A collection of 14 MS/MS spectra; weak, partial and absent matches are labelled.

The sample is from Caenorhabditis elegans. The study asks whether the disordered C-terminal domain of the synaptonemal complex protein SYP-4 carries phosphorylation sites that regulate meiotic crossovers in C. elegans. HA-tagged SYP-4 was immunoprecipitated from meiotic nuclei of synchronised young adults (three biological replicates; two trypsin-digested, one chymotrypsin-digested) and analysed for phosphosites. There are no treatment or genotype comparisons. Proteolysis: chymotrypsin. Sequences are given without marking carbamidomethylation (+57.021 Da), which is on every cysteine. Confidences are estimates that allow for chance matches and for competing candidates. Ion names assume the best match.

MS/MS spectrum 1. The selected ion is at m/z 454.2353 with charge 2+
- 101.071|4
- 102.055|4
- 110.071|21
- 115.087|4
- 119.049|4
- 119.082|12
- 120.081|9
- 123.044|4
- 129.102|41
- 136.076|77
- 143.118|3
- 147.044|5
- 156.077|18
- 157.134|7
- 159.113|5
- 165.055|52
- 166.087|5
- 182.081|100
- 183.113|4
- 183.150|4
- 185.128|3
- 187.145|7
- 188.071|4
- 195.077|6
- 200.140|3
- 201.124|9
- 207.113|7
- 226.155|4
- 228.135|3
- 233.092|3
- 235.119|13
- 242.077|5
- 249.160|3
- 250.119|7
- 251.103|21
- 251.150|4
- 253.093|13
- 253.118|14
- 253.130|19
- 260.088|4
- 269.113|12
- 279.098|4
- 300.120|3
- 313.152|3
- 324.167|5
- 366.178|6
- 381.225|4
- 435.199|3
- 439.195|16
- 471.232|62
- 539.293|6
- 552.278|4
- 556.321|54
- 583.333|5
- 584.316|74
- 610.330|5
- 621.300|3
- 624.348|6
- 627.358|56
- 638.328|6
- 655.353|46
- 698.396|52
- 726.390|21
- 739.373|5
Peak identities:
y1 182.081
y2 253.118
b4 471.232
b5 584.316
b6 655.353
b7 726.390
b6-NH3 638.328
a5 556.321
a6 627.358
a7 698.396
int(LA-CO) 157.134
int(LA) 185.128
int(NL-CO) 200.140
int(NL) 228.135
E immonium 102.055
Y immonium 136.076
Ranked matches:
#1 REANLAAY: 80%
#2 none of these: 20%

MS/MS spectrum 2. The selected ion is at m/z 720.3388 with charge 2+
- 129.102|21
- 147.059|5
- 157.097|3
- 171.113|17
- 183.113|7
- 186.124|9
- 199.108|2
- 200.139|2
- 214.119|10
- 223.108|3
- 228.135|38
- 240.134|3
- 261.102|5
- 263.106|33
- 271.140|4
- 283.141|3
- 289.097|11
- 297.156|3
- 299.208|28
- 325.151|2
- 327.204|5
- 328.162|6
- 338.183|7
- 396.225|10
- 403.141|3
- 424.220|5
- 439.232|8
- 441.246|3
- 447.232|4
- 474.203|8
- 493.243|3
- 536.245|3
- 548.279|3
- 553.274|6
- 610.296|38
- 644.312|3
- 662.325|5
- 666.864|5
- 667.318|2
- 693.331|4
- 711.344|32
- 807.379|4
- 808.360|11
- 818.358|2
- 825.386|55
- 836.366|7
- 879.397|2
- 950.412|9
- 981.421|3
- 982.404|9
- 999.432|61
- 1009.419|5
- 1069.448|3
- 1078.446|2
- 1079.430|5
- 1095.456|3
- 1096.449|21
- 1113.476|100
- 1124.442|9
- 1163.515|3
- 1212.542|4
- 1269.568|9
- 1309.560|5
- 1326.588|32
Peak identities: -
Ranked matches: no confident match

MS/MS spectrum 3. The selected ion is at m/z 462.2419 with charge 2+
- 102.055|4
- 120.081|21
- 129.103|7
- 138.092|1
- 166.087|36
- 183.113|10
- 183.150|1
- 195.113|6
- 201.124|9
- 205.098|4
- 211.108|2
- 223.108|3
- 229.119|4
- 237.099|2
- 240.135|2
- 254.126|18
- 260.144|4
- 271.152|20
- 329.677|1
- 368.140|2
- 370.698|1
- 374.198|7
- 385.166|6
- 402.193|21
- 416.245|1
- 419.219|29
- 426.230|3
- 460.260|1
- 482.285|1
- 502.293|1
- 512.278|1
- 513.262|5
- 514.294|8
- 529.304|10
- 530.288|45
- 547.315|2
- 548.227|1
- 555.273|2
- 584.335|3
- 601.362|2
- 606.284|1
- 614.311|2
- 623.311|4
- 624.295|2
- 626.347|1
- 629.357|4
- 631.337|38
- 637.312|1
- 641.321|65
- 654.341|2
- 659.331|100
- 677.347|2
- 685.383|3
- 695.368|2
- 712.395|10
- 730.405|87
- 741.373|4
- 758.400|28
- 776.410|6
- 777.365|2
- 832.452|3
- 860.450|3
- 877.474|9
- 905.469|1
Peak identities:
y1 166.087
b2 271.152
b3 402.193
b4 530.288
b5 659.331
b6 758.400
b2-NH3 254.126
b3-NH3 385.166
b4-H2O 512.278
b4-NH3 513.262
b5-H2O 641.321
b6-NH3 741.373
b6-H2O(2+) 370.698
a3 374.198
a4 502.293
a5 631.337
a6 730.405
int(EV-CO) 201.124
int(EV-H2O) 211.108
int(EV) 229.119
int(MK) 260.144
int(RMK) 416.245
E immonium 102.055
F immonium 120.081
Ranked matches:
#1 NRMKEVF: 80%
#2 none of these: 20%

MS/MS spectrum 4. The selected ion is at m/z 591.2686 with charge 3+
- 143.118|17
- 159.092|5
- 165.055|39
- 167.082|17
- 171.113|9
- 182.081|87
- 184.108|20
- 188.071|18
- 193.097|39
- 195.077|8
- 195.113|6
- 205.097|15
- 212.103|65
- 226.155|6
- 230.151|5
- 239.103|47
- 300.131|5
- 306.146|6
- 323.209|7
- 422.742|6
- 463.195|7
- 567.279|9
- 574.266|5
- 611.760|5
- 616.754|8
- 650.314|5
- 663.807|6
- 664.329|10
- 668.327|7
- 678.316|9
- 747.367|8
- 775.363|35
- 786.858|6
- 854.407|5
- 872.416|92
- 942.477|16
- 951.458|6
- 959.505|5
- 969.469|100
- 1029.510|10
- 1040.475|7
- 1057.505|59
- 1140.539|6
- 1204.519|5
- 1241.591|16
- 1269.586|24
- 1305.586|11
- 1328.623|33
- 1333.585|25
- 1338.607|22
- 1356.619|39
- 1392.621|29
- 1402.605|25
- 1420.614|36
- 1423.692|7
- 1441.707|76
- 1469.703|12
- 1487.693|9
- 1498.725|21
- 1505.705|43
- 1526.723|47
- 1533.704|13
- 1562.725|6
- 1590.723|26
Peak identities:
y1 182.081
y2 239.103
b2 171.113
b8 942.477
b9 1057.505
b11 1333.585
b12 1420.614
b13 1533.704
b14 1590.723
b9-NH3 1040.475
b10-CH4SO 1140.539
b11-CH4SO 1269.586
b12-CH4SO 1356.619
b12-H2O 1402.605
b13-CH4SO 1469.703
b14-CH4SO 1526.723
b14-H2O(2+) 786.858
a2 143.118
a9 1029.510
a11 1305.586
a12 1392.621
a13 1505.705
a14 1562.725
Ranked matches:
#1 GIEQSRRDDM[Oxidation]ESLGY: 95%
Chemical formula: C71H114N22O29S
Monoisotopic mass: 1770.7843 Da
Error: -0.2 ppm

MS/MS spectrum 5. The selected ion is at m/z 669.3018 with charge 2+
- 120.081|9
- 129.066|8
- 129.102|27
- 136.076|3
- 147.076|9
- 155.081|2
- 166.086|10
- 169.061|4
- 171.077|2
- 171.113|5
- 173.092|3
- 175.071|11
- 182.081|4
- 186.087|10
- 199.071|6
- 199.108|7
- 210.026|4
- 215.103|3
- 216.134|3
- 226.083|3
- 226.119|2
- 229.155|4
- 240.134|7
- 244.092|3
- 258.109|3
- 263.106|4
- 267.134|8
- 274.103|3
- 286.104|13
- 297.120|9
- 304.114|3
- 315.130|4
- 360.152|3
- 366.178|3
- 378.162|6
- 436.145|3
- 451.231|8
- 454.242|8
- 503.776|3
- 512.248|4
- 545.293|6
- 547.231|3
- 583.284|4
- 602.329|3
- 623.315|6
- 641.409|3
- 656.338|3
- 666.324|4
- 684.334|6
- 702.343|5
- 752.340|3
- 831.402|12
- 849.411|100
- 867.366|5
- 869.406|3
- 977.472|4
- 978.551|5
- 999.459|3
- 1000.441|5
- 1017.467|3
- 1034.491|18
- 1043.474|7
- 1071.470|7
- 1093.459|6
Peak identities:
y1 166.086
y2 267.134
y5 623.315
y7 849.411
y8 977.472
y9 1034.491
b2 175.071
b3 304.114
b9 1000.441
b10 1071.470
y7-H2O 831.402
y9-NH3 1017.467
b3-H2O 286.104
a2 147.076
a10 1043.474
int(AT-H2O) 155.081
int(AT) 173.092
int(GQ) 186.087
int(QP) 226.119
int(SEG) 274.103
int(EGQ-H2O) 297.120
int(EGQ) 315.130
int(PERE) 512.248
int(PEREA) 583.284
int(PEREAT) 684.334
F immonium 120.081
Ranked matches:
#1 SSEGQPEREATF: 99%
Chemical formula: C55H84N16O23
Monoisotopic mass: 1336.5895 Da
Error: -0.4 ppm

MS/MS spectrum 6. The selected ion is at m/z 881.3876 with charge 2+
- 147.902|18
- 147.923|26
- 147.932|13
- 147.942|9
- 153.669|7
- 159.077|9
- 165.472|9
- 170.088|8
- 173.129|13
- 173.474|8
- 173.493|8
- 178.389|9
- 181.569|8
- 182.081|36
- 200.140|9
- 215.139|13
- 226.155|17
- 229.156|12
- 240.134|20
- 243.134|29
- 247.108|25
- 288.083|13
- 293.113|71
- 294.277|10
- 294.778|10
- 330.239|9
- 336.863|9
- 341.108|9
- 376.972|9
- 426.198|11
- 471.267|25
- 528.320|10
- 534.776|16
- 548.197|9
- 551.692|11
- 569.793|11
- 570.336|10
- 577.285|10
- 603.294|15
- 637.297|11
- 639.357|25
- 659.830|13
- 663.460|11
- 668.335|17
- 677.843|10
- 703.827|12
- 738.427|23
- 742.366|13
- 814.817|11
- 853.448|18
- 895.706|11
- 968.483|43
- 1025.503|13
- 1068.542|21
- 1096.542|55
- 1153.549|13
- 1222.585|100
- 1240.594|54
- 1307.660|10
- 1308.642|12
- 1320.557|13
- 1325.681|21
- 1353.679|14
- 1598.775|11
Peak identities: -
Ranked matches: unknown

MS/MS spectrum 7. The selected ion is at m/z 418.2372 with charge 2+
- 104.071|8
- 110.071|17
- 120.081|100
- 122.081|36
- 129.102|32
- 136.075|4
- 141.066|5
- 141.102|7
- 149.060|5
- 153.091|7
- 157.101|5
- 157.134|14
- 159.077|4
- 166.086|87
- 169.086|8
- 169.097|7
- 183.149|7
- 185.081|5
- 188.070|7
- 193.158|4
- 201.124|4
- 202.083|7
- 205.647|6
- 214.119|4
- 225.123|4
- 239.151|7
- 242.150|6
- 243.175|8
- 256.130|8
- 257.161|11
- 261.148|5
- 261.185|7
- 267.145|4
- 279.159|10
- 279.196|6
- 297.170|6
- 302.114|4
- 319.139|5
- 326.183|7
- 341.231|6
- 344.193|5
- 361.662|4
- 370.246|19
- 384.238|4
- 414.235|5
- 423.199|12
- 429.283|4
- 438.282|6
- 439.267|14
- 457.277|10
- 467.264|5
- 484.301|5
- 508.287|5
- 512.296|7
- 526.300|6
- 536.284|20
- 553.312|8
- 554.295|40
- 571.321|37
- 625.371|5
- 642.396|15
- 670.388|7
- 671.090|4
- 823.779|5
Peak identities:
y1 166.086
b3 257.161
b4 370.246
b5 457.277
b6 571.321
b7 670.388
b2-NH3 169.097
b3-H2O 239.151
b5-H2O 439.267
b6-H2O 553.312
b6-NH3 554.295
a5 429.283
a7 642.396
int(LS) 201.124
int(SN) 202.083
int(NV) 214.119
int(GAL) 242.150
int(LSNV) 414.235
F immonium 120.081
Ranked matches:
#1 KGALSNVF: 90%
Chemical formula: C38H62N10O11
Monoisotopic mass: 834.4600 Da
Error: -0.1 ppm

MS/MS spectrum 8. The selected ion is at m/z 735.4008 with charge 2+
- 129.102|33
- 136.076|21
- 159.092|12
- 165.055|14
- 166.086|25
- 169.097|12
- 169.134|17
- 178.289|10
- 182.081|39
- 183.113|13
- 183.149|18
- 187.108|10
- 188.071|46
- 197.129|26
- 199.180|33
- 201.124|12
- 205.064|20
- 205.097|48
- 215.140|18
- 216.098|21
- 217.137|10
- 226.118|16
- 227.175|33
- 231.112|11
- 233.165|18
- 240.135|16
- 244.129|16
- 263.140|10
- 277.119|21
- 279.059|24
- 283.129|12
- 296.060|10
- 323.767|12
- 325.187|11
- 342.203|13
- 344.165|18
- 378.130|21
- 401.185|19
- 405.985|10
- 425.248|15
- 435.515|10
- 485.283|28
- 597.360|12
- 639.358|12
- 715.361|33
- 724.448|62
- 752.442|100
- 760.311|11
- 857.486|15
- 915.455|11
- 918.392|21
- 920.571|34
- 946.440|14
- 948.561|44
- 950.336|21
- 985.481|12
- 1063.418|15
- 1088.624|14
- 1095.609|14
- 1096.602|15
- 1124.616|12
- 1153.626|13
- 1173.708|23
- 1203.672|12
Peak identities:
y1 205.097
b2 216.098
b4 485.283
b6 639.358
b7 752.442
b8(2+) 425.248
b9 948.561
b10 1095.609
b11-CH4SO 1088.624
a7 724.448
a9 920.571
int(PVM[Oxidation]) 344.165
int(PVM[Oxidation]G) 401.185
W immonium 159.092
Ranked matches:
#1 SQLRPGLPVM[Oxidation]GLW: 99%
Chemical formula: C67H108N18O17S
Monoisotopic mass: 1468.7861 Da
Error: +0.7 ppm

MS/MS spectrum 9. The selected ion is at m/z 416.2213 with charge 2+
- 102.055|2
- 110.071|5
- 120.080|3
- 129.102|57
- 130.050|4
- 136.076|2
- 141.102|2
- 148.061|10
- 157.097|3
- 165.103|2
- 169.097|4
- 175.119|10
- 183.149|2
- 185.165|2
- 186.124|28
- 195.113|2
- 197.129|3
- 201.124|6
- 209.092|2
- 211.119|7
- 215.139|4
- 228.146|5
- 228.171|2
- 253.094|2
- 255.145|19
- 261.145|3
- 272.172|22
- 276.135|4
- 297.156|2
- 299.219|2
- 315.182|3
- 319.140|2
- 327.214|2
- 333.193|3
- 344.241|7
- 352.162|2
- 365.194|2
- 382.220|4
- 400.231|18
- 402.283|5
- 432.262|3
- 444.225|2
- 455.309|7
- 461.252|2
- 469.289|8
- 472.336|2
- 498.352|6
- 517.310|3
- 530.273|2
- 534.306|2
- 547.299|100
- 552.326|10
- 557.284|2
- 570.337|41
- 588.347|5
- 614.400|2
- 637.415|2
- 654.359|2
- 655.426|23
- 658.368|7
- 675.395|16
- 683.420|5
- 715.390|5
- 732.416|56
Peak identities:
y1 148.061
b2 186.124
b4 455.309
b5 570.337
y1-H2O 130.050
b2-NH3 169.097
b5-H2O 552.326
E immonium 102.055
Ranked matches:
#1 KGIRDNE: 35%
#2 none of these: 65%

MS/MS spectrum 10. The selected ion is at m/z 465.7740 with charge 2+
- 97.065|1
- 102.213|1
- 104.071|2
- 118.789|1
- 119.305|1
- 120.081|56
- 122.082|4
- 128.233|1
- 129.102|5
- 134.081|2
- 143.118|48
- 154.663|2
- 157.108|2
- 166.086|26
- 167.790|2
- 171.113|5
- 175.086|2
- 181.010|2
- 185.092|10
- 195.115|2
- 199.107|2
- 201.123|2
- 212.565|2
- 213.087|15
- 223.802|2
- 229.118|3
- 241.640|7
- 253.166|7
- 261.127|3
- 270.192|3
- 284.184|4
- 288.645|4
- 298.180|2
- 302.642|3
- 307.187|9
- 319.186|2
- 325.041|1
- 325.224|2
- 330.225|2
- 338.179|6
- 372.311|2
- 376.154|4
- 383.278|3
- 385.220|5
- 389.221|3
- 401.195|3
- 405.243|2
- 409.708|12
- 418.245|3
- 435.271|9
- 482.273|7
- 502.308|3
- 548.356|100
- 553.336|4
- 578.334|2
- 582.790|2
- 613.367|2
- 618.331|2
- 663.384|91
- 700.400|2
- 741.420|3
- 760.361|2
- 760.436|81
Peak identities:
y1 166.086
y3 435.271
y4 548.356
y5 663.384
y6 760.436
b2 171.113
y3-NH3 418.245
a2 143.118
int(PD-CO) 185.092
int(DI-CO) 201.123
int(PD) 213.087
int(DI) 229.118
int(IR) 270.192
int(IRL) 383.278
int(DIR) 385.220
int(PDIR) 482.273
F immonium 120.081
Ranked matches:
#1 GIPDIRLF: 90%
Chemical formula: C44H71N11O11
Monoisotopic mass: 929.5335 Da
Error: -0.0 ppm

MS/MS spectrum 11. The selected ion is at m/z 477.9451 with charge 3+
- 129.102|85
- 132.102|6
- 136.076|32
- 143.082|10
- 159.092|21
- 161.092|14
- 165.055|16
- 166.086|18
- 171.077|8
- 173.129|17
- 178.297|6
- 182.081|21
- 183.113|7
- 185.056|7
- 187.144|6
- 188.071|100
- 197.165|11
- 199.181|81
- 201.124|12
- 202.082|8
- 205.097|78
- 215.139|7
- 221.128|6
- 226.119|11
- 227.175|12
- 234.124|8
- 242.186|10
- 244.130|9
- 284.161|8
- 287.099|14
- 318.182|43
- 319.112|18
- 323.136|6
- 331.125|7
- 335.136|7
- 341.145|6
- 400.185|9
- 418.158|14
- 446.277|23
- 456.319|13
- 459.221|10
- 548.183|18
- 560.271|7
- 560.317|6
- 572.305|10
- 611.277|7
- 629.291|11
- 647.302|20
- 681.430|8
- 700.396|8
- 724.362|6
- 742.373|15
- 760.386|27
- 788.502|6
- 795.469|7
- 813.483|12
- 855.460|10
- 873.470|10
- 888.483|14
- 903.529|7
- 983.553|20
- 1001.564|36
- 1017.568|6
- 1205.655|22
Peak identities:
y1 205.097
y2 318.182
y3 446.277
y6 788.502
y7 903.529
y8 1017.568
y10 1205.655
b2 227.175
b8 873.470
b8-H2O 855.460
a2 199.181
int(TND) 331.125
int(STND) 418.158
int(TIKL) 456.319
int(TNDK) 459.221
W immonium 159.092
Ranked matches:
#1 ILSTNDKTIKLW: 99%
Chemical formula: C66H110N16O19
Monoisotopic mass: 1430.8133 Da
Error: +0.1 ppm

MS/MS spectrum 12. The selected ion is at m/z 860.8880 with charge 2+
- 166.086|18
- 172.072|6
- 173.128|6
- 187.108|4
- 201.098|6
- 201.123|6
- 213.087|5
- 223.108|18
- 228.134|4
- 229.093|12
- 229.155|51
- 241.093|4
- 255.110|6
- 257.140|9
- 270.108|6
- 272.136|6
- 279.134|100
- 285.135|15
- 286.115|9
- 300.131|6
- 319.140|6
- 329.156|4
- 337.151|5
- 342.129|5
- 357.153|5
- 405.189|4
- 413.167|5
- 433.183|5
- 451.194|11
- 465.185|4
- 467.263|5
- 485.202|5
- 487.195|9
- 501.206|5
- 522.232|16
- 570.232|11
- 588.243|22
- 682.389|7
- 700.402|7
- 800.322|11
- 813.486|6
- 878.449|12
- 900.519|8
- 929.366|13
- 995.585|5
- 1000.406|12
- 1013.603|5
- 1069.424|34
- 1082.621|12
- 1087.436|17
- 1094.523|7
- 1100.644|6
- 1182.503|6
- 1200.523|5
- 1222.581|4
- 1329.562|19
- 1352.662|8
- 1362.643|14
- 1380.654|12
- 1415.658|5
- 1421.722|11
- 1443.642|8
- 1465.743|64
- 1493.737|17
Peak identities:
y2 279.134
b2 285.135
b4 487.195
b5 588.243
b7 800.322
b8 929.366
b8(2+) 465.185
b9 1000.406
b10 1087.436
b11 1200.523
b12 1329.562
b5-H2O 570.232
b10-H2O 1069.424
b11-H2O 1182.503
a2 257.140
int(PDE) 342.129
int(PDEA) 413.167
Ranked matches:
#1 HFSDTPDEASIELPY: 99%
Chemical formula: C77H109N17O28
Monoisotopic mass: 1719.7628 Da
Error: -0.8 ppm

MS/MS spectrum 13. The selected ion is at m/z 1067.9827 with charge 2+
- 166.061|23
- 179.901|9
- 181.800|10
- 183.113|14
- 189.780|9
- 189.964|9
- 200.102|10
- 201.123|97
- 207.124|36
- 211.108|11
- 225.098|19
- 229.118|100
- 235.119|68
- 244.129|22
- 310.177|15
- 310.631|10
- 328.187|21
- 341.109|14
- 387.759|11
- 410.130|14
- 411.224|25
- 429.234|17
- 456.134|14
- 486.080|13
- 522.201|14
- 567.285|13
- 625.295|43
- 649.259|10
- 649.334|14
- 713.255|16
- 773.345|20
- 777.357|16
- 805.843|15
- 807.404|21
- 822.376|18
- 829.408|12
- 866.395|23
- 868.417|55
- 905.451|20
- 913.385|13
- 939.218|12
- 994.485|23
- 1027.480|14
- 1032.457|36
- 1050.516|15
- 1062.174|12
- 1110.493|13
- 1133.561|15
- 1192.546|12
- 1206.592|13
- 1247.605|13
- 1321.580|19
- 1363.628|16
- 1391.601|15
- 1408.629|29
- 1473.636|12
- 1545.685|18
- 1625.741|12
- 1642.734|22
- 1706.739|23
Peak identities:
y7 866.395
y8 994.485
y14 1706.739
b2 229.118
b3 328.187
b4 429.234
y10-CH4SO 1192.546
y12-CH4SO 1408.629
y13-CH4SO 1545.685
y14-CH4SO 1642.734
b2-H2O 211.108
b3-H2O 310.177
b4-H2O 411.224
a2 201.123
int(PHSEM[Oxidation]D) 713.255
Ranked matches:
#1 EVVTPHSEM[Oxidation]DKKVENDDF: 90%
Chemical formula: C90H139N23O35S
Monoisotopic mass: 2133.9525 Da
Error: -0.8 ppm

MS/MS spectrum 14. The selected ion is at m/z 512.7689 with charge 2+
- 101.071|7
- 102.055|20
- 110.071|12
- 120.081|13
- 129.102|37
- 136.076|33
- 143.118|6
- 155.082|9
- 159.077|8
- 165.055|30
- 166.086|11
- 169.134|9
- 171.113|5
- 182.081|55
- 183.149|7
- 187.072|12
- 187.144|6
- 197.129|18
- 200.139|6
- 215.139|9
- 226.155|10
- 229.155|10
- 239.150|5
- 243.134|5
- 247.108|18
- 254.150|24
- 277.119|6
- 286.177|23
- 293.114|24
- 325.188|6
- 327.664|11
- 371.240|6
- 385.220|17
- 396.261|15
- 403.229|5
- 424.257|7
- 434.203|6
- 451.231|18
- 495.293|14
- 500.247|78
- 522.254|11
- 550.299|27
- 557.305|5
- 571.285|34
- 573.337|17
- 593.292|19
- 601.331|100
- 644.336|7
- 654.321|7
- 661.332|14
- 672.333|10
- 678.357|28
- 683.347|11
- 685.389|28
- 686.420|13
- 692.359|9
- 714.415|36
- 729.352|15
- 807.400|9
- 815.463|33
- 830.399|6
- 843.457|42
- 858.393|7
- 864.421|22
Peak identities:
y1 182.081
b2 215.139
b3 371.240
b5 601.331
b6 714.415
b7 843.457
y2-H2O 293.114
b2-H2O 197.129
a2 187.144
a5 573.337
a6 686.420
a7 815.463
E immonium 102.055
Y immonium 136.076
Ranked matches:
#1 LTRTEIEY: 85%
#2 none of these: 15%
Chemical formula: C45H73N11O16
Monoisotopic mass: 1023.5237 Da
Error: -0.4 ppm